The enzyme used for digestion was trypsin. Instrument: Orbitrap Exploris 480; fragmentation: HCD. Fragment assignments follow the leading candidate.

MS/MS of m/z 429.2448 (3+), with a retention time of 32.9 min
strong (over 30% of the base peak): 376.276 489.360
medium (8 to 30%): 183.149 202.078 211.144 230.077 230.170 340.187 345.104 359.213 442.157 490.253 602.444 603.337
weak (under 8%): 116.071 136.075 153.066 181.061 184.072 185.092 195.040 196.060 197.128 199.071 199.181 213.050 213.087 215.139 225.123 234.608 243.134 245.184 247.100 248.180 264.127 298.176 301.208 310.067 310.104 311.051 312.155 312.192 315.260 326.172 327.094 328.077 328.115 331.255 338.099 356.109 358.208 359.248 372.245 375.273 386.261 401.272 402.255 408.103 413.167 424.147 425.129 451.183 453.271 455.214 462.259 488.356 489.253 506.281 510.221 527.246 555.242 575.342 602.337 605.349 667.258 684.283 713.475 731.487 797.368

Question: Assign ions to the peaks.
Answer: 376.28 y1 +K[+229.1629], 489.36 y2 +I, 245.18 y2++, 602.44 y3 +L, 731.49 y4 +E, 230.08 b2 +ND, 345.10 b3 +D, 442.16 b4 +P, 555.24 b5 +I, 684.28 b6 +E, 797.37 b7 +L, 359.25 y1-NH3, 713.48 y4-H2O, 213.05 b2-NH3, 327.09 b3-H2O, 328.08 b3-NH3, 424.15 b4-H2O, 425.13 b4-NH3, 667.26 b6-NH3, 527.25 a5, 183.15 int. PI-CO, 185.09 int. DP-CO, 211.14 int. PI, 213.09 int. DP, 215.14 int. IE-CO, 225.12 int. IE-H2O, 243.13 int. IE, 326.17 int. DPI, 328.12 int. DDP, 340.19 int. PIE, 453.27 int. PIEL, 455.21 int. DPIE, 230.17 cleaved tag

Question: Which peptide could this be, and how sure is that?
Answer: NDDPIELIK[+229.1629] [99%]